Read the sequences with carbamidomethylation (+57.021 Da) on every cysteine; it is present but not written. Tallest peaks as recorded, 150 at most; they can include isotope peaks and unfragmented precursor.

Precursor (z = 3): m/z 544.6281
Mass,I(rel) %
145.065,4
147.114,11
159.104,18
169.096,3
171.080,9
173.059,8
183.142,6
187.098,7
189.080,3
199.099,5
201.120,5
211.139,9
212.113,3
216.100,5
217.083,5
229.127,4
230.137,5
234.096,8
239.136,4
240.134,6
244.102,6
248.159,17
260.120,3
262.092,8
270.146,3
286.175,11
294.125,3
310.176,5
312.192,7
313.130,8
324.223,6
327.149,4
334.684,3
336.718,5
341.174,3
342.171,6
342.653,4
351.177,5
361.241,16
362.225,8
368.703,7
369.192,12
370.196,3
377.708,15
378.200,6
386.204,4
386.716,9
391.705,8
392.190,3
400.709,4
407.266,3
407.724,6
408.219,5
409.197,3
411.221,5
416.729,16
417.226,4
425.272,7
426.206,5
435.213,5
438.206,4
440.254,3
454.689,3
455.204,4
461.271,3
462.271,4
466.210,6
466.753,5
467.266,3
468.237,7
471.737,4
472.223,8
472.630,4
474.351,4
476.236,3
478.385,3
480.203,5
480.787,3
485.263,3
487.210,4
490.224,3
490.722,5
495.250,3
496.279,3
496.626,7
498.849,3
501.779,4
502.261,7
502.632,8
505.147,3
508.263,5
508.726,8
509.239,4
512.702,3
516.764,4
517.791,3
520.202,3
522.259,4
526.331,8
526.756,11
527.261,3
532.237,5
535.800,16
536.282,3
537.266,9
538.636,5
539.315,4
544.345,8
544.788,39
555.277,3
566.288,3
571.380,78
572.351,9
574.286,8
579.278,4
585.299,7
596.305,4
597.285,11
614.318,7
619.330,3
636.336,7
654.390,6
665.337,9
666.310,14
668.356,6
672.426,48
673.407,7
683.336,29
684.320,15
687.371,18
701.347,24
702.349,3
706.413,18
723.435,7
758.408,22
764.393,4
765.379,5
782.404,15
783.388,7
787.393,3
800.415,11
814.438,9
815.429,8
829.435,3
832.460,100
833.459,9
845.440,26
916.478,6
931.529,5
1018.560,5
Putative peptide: QKEVESVCTPIITK, probability 99%
Formula: C70H122N18O24S
Mass error: +1.5 ppm
Bond coverage: 10 of 13
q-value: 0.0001
Protein: Heat shock protein HSP70 (HSP70, A0A125YXI9)
Residues: 598-611
Neutral mass: 1630.862 Da
Residues whose order the peaks leave open: Q1-E3, P10-I11
Peaks accounted for:
- 147.114: y1
- 248.159: y2
- 361.241: y3
- 571.380: y5
- 672.426: y6
- 336.718: y6 2+
- 832.460: y7
- 416.729: y7 2+
- 931.529: y8
- 1018.560: y9
- 386.204: b3
- 485.263: b4
- 614.318: b5
- 701.347: b6
- 351.177: b6 2+
- 800.415: b7
- 400.709: b7 2+
- 814.438: y7-H2O
- 815.429: y7-NH3
- 407.724: y7-H2O 2+
- 408.219: y7-NH3 2+
- 240.134: b2-NH3
- 467.266: b4-H2O
- 468.237: b4-NH3
- 596.305: b5-H2O
- 597.285: b5-NH3
- 683.336: b6-H2O
- 684.320: b6-NH3
- 342.171: b6-H2O 2+
- 782.404: b7-H2O
- 783.388: b7-NH3
- 391.705: b7-H2O 2+
- 217.083: internal ES
- 312.192: internal TPI
- 425.272: internal TPII
- 472.223: internal CTPI
- 417.226: y7 2+ 13C
- 702.349: b6 13C
- 833.459: y7 13C
Probably mixed in: GDASALYTYK [z=2] - y2 310.176, y3 411.221, y4 574.286, y5 687.371, y6 758.408, y7 845.440, y8 916.478

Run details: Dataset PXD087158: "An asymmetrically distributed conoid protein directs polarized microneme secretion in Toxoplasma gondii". Origin (species): Toxoplasma gondii ME49. Protein digestion was performed with trypsin.